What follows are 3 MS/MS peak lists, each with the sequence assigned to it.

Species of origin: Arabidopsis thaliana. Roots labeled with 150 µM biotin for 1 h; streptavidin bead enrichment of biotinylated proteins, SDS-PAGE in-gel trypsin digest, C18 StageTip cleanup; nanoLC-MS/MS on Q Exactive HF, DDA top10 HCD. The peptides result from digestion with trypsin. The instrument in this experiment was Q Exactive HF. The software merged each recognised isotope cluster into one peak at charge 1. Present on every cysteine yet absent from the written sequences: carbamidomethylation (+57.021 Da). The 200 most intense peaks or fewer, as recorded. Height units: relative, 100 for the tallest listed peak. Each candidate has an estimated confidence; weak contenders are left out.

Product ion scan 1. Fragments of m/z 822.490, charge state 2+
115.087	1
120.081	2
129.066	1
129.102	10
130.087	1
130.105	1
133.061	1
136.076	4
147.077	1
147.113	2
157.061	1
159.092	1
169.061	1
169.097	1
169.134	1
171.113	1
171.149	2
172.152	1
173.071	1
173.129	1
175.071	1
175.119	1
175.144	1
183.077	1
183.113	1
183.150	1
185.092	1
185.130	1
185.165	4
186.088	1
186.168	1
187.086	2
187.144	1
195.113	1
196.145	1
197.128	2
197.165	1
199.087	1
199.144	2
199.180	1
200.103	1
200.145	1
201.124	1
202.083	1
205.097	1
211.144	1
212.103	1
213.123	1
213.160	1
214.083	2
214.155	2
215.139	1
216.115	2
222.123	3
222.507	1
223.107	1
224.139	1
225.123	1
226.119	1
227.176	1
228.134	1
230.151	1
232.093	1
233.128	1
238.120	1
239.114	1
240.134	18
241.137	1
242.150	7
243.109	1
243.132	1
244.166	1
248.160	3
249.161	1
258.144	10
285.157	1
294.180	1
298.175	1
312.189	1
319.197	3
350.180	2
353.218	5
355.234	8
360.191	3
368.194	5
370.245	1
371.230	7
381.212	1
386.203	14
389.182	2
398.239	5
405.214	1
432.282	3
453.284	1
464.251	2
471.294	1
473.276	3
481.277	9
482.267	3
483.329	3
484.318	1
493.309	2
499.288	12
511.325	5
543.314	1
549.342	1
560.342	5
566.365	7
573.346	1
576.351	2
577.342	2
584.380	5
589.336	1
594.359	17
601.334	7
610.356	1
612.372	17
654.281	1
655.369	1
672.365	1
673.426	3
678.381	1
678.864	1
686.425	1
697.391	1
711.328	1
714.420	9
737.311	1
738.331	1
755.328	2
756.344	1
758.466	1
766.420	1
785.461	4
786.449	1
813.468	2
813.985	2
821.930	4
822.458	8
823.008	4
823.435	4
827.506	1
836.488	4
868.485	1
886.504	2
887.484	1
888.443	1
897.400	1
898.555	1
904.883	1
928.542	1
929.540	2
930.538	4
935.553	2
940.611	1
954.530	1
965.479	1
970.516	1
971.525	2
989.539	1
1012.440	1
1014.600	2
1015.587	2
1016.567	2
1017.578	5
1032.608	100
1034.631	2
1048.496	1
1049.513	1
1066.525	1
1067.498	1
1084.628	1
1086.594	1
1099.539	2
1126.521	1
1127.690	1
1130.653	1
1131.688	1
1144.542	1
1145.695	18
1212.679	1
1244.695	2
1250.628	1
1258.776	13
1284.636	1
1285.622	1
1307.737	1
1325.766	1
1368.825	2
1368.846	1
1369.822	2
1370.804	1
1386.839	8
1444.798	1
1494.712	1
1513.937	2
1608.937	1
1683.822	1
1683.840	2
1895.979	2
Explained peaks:
| m/z | ion |
|---|---|
| 147.113 | y1 |
| 248.160 | y2 |
| 319.197 | y3 |
| 432.282 | y4 |
| 560.342 | y5 |
| 673.426 | y6 |
| 836.488 | y7 |
| 935.553 | y8 |
| 1032.608 | y9 |
| 1145.695 | y10 |
| 573.346 | y10++ |
| 1258.776 | y11 |
| 1386.839 | y12 |
| 258.144 | b2 |
| 386.203 | b3 |
| 499.288 | b4 |
| 612.372 | b5 |
| 129.102 | y1-H2O |
| 130.087 | y1-NH3 |
| 543.314 | y5-NH3 |
| 1014.600 | y9-H2O |
| 1015.587 | y9-NH3 |
| 1127.690 | y10-H2O |
| 1368.825 | y12-H2O |
| 240.134 | b2-H2O |
| 368.194 | b3-H2O |
| 481.277 | b4-H2O |
| 594.359 | b5-H2O |
| 954.530 | b8-NH3 |
| 230.151 | a2 |
| 471.294 | a4 |
| 584.380 | a5 |
| 169.134 | internal PV-CO |
| 183.150 | internal LP-CO |
| 185.130 | internal IA |
| 197.128 | internal PV |
| 199.180 | internal LL-CO |
| 211.144 | internal LP |
| 214.155 | internal QL-CO |
| 227.176 | internal LL |
| 242.150 | internal QL |
| 355.234 | internal QLL |
| 360.191 | internal PVY |
| 370.245 | internal KQL |
| 405.214 | internal YIQ |
| 473.276 | internal LPVY |
| 483.329 | internal KQLL |
| 601.334 | internal PVYIQ |
| 714.420 | internal PVYIQI |
| 136.076 | Y immonium |
| 130.105 | y1-H2O M+1 |
| 241.137 | b2-H2O M+1 |
| 249.161 | y2 M+1 |
| 1369.822 | y12-H2O M+1 |
Potential peptides:
#1 EKQLLPVYIQIATK (99%)
Order not fixed by the main ion series: E1-K2

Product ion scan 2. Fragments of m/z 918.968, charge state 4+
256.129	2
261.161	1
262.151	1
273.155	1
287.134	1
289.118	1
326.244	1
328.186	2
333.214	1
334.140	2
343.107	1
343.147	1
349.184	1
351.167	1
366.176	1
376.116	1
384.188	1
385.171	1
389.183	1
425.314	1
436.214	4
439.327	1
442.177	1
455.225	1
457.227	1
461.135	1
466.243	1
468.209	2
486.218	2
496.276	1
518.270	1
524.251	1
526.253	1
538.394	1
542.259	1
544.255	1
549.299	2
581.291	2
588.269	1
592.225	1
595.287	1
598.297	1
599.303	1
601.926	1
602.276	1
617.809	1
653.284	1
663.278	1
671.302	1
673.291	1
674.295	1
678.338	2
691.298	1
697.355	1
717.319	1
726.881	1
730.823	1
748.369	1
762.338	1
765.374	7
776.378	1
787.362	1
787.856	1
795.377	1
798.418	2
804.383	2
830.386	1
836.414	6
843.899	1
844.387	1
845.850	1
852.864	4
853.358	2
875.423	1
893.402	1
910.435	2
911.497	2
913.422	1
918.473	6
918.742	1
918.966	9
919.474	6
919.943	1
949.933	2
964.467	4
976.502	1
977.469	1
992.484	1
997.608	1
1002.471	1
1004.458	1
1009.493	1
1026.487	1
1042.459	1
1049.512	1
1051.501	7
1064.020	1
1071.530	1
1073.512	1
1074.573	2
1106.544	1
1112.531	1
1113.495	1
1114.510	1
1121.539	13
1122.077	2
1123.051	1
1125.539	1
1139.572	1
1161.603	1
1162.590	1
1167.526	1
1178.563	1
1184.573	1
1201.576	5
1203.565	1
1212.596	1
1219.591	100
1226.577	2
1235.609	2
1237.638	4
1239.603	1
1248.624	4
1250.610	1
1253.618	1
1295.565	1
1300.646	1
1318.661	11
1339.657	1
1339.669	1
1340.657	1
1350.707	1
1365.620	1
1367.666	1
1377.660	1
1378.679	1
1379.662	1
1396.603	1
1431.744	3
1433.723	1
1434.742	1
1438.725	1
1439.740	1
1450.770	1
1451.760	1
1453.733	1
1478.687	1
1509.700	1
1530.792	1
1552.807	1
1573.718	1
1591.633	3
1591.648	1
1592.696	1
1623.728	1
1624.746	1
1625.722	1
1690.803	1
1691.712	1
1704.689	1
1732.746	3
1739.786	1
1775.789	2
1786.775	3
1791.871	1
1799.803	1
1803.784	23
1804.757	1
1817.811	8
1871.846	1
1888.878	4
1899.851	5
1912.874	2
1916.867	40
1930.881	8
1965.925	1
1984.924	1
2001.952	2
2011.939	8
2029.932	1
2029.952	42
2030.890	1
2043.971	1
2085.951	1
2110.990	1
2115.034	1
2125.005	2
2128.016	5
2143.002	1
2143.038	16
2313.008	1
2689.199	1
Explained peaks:
| m/z | ion |
|---|---|
| 262.151 | y2 |
| 349.184 | y3 |
| 436.214 | y4 |
| 549.299 | y5 |
| 678.338 | y6 |
| 765.374 | y7 |
| 836.414 | y8 |
| 964.467 | y9 |
| 1051.501 | y10 |
| 526.253 | y10++ |
| 1219.591 | y12 |
| 1318.661 | y13 |
| 1431.744 | y14 |
| 328.186 | b3 |
| 457.227 | b4 |
| 691.298 | b6 |
| 804.383 | b7 |
| 875.423 | b8 |
| 1004.458 | b9 |
| 1167.526 | b10 |
| 1732.746 | b15 |
| 1803.784 | b16 |
| 1916.867 | b17 |
| 2029.952 | b18 |
| 2143.038 | b19 |
| 1201.576 | y12-H2O |
| 1300.646 | y13-H2O |
| 673.291 | b6-H2O |
| 1739.786 | b16-CH4SO |
| 1786.775 | b16-NH3 |
| 1899.851 | b17-NH3 |
| 949.933 | b17-H2O++ |
| 2011.939 | b18-H2O |
| 2125.005 | b19-H2O |
| 1775.789 | a16 |
| 1888.878 | a17 |
| 2001.952 | a18 |
| 2115.034 | a19 |
| 918.966 | precursor++++ |
| 256.129 | internal PAS |
| 287.134 | internal ASQ |
| 326.244 | internal LLV |
| 384.188 | internal PASQ |
| 425.314 | internal LVIV |
| 439.327 | internal ILLV |
| 455.225 | internal PASQA |
| 542.259 | internal PASQAS |
Potential peptides:
#1 IVDESM(ox)IAEYAQHNDAILLVIVPASQASEISSSR (99%)
Order not fixed by the main ion series: I1-D3, S5-M6, A11-D15, P23-A24, S33-R34

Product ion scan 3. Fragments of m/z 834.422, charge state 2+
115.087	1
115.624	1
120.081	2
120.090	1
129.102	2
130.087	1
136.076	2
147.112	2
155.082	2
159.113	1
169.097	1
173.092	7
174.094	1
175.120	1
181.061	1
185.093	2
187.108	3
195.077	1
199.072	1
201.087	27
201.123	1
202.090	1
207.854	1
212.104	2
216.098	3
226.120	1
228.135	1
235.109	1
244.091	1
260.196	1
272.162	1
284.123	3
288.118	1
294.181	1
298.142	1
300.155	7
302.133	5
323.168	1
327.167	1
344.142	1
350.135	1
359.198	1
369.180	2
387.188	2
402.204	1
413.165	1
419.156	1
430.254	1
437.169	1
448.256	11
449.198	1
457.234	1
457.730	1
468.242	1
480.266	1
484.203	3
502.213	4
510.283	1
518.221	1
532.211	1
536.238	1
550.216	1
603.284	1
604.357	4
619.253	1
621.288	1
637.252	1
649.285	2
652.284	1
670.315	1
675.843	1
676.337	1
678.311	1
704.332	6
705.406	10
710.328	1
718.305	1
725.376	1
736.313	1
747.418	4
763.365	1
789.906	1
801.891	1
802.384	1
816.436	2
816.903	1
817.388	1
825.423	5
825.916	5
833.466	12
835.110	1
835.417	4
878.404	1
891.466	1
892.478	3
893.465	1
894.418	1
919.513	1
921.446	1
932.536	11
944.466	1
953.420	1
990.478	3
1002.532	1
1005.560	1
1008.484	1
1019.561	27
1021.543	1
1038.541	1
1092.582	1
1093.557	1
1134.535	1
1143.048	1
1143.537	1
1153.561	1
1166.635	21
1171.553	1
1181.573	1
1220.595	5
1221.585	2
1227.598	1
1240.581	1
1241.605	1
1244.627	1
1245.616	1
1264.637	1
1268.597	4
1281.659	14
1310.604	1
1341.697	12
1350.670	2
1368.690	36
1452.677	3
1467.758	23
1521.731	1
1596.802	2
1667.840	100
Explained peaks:
| m/z | ion |
|---|---|
| 147.112 | y1 |
| 294.181 | y2 |
| 448.256 | y4 |
| 604.357 | y5 |
| 705.406 | y6 |
| 932.536 | y8 |
| 1019.561 | y9 |
| 510.283 | y9++ |
| 1166.635 | y10 |
| 1281.659 | y11 |
| 1368.690 | y12 |
| 1467.758 | y13 |
| 1596.802 | y14 |
| 201.087 | b2 |
| 300.155 | b3 |
| 387.188 | b4 |
| 502.213 | b5 |
| 649.285 | b6 |
| 736.313 | b7 |
| 1220.595 | b11 |
| 1521.731 | b14 |
| 129.102 | y1-H2O |
| 130.087 | y1-NH3 |
| 816.436 | y7-NH3 |
| 1002.532 | y9-NH3 |
| 1264.637 | y11-NH3 |
| 1350.670 | y12-H2O |
| 675.843 | y12-H2O++ |
| 725.376 | y13-H2O++ |
| 789.906 | y14-H2O++ |
| 369.180 | b4-H2O |
| 484.203 | b5-H2O |
| 718.305 | b7-H2O |
| 173.092 | a2 |
| 272.162 | a3 |
| 621.288 | a6 |
| 825.423 | precursor-H2O++ |
| 1667.840 | precursor |
| 155.082 | internal PG |
| 159.113 | internal VS-CO |
| 169.097 | internal VS-H2O |
| 187.108 | internal VS |
| 228.135 | internal VQ |
| 235.109 | internal FS |
| 284.123 | internal VSD-H2O |
| 302.133 | internal VSD |
| 350.135 | internal SDF |
| 437.169 | internal SDFS |
| 120.081 | F immonium |
| 174.094 | a2 M+1 |
| 202.090 | b2 M+1 |
Potential peptides:
#1 AEVSDFSVQTRPGFK (99%)
Order not fixed by the main ion series: V8-Q9, P12-G13